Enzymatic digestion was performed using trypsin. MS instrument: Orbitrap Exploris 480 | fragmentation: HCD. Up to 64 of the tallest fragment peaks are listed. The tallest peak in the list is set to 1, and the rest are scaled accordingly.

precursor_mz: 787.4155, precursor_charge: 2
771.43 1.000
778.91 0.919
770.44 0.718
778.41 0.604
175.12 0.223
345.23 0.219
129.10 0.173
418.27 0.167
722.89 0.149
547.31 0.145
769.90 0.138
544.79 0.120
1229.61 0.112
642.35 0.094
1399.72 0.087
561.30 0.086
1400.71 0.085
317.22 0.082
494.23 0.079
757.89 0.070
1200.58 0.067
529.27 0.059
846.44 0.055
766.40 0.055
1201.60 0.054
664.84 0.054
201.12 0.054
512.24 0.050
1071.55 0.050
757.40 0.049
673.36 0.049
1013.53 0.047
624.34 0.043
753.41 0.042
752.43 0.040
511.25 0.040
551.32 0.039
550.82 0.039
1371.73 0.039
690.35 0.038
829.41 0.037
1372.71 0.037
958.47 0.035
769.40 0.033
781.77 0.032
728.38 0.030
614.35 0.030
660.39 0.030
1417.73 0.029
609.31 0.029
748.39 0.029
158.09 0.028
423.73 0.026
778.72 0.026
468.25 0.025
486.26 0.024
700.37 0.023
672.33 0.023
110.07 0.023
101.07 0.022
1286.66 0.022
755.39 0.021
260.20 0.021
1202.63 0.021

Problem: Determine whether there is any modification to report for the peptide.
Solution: None.

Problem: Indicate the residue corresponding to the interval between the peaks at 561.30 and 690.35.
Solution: The gap amounts to 129.05; the matching residue is glutamate (E) at residue mass 129.04.

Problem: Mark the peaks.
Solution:
  175.12 y1 +R
  345.23 y3 +GL
  561.30 y5 +SE
  690.35 y6 +E
  846.44 y7 +R
  423.73 y7^2
  544.79 y9^2 +LE
  609.31 y10^2 +E
  673.36 y11^2 +K
  722.89 y12^2 +V
  486.26 b4
  728.38 b6 +LE
  1013.53 b8 +RE
  1229.61 b10 +SE
  1399.72 b12 +GL
  700.37 b12^2
  158.09 y1-NH3
  672.33 y6-H2O
  829.41 y7-NH3
  958.47 y8-NH3
  1071.55 y9-NH3
  1200.58 y10-NH3
  664.84 y11-NH3^2
  468.25 b4-H2O
  201.12 a2
  778.41 precursor-H2O^2
  778.91 precursor-NH3^2

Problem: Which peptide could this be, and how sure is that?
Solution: EVKELERESEGLR
Confidence: confident

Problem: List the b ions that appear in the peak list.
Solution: b4, b6, b8, b10 and b12.

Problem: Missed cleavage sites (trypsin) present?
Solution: Uncut after K3 and R7; total 2.

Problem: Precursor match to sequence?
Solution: The m/z should be 787.4127 in theory, so the error is +3.6 ppm.